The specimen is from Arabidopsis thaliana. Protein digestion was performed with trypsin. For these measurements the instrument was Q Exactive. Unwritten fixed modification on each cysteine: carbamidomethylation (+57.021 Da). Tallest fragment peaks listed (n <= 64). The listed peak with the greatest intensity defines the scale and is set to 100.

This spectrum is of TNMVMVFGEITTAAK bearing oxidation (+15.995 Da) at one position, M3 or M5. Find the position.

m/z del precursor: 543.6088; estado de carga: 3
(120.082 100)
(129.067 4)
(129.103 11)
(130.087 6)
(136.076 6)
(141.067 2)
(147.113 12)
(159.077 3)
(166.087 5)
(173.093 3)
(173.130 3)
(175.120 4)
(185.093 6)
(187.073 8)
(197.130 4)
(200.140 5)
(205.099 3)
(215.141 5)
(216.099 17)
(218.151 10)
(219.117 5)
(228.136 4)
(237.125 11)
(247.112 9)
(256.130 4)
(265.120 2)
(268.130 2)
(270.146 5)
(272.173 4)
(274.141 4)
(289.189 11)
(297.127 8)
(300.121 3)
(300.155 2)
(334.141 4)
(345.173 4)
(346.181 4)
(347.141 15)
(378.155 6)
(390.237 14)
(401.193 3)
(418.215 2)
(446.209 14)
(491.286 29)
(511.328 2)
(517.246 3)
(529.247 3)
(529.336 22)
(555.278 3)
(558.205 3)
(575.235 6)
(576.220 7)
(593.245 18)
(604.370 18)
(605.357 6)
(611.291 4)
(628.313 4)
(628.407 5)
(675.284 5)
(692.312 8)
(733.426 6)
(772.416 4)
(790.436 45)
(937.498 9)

Answer: M5 (TNMVM(ox)VFGEITTAAK). Putting the modification on M5 matches b3 at 347.141 and b4 at 446.209; putting it on M3 does not.

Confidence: 0.99
Peak assignments:
147.11	y1
218.15	y2
289.19	y3
390.24	y4
491.29	y5
604.37	y6
790.44	y8
937.50	y9
216.10	b2
347.14	b3
446.21	b4
593.25	b5
692.31	b6
129.10	y1-18
130.09	y1-17
200.14	y2-18
772.42	y8-18
529.25	b5-64
575.24	b5-18
576.22	b5-17
628.31	b6-64
675.28	b6-17
418.22	a4
159.08	int GE-28
173.09	int TA
187.07	int GE
197.13	int IT-18
205.10	int FG
215.14	int IT
219.12	int VM(ox)-28
247.11	int VM(ox)
256.13	int TTA-18
274.14	int TTA
300.16	int GEI
334.14	int FGE
346.18	int VM(ox)V
378.16	int MVM(ox)
120.08	imm F